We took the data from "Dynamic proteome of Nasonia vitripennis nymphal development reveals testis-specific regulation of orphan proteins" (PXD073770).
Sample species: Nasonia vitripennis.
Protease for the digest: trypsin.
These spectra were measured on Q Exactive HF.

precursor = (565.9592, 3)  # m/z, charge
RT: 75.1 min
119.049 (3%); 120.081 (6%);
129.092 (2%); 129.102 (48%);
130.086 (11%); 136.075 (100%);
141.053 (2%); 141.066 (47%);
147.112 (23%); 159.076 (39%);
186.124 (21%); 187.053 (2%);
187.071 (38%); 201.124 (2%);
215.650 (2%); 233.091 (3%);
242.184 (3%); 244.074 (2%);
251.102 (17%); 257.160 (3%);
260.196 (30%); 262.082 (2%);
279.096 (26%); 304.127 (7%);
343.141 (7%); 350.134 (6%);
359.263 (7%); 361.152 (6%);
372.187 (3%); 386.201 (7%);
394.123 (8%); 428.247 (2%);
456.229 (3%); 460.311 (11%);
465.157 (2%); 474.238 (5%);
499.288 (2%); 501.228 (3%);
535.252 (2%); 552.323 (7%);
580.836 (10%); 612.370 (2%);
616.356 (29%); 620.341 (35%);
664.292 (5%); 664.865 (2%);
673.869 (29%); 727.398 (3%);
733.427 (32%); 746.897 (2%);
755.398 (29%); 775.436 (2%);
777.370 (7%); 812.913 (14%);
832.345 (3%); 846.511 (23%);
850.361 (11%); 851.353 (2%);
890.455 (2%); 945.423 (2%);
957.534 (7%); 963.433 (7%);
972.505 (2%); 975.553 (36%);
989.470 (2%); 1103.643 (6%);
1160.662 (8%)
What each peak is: [(147.112, "y1 +K"), (260.196, "y2 +L"), (359.263, "y3 +V"), (460.311, "y4 +T"), (620.341, "y5 +C[Carbamidomethyl]"), (733.427, "y6 +L"), (846.511, "y7 +L"), (975.553, "y8 +E"), (1103.643, "y9 +K"), (552.323, "y9++"), (1160.662, "y10 +G"), (580.836, "y10++"), (616.356, "y11++ +A"), (673.869, "y12++ +D"), (755.398, "y13++ +Y"), (812.913, "y14++ +D"), (187.071, "b2 +AD"), (350.134, "b3 +Y"), (465.157, "b4 +D"), (850.361, "b8"), (963.433, "b9 +L"), (129.102, "y1-H2O"), (130.086, "y1-NH3"), (242.184, "y2-H2O"), (957.534, "y8-H2O"), (664.865, "y12-H2O++"), (746.897, "y13-NH3++"), (832.345, "b8-H2O"), (945.423, "b9-H2O"), (159.076, "a2"), (186.124, "int(GK)"), (201.124, "int(TV)"), (251.102, "int(DY-CO)"), (257.160, "int(AGK)"), (279.096, "int(DY)"), (343.141, "int(C[Carbamidomethyl]TV-H2O)"), (361.152, "int(C[Carbamidomethyl]TV)"), (372.187, "int(DAGK)"), (386.201, "int(AGKE)"), (394.123, "int(DYD)"), (428.247, "int(GKEL)"), (474.238, "int(LC[Carbamidomethyl]TV)"), (136.075, "Y immonium")]
Possible peptides:
  ADYDAGKELLC[Carbamidomethyl]TVLK | secure, 99%
Mods: carbamidomethylation on C11 | Chemical formula: C74H122N18O25S | Calculated mass: 1694.8549 Da | Precursor error: +0.5 ppm | Explained intensity: 86% | Bond coverage: 14 of 14 | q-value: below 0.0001 | Protein match: Eukaryotic translation initiation factor 5A (100115070, K7IUS7) | Measured neutral mass: 1694.856 Da | Order taken from the database: none